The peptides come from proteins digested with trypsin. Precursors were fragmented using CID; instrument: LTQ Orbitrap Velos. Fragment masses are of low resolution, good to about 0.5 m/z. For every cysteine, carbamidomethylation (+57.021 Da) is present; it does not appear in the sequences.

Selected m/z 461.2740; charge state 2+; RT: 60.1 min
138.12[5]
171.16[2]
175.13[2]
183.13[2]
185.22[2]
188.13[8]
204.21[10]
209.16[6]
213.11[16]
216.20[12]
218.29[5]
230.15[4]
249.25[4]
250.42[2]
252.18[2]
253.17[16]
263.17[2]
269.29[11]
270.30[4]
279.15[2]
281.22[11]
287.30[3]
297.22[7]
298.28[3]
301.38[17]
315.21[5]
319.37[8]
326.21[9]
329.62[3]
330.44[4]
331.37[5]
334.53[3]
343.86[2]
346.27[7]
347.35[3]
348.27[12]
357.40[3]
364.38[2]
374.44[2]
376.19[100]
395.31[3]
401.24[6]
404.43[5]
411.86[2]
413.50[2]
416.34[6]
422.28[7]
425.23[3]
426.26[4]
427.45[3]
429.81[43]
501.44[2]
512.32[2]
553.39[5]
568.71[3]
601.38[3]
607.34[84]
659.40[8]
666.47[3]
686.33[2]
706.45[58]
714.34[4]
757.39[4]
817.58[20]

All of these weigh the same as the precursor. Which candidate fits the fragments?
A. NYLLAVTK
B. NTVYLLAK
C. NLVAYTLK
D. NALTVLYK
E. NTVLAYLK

B, namely NTVYLLAK.

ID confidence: 95%
Explained peaks: 218.29 [y(2)], 331.37 [y(3)], 607.34 [y(5)], 706.45 [y(6)], 216.20 [b(2)], 315.21 [b(3)], 297.22 [b(3)-H2O], 686.33 [b(6)-H2O], 757.39 [b(7)-H2O], 188.13 [a(2)], 287.30 [a(3)]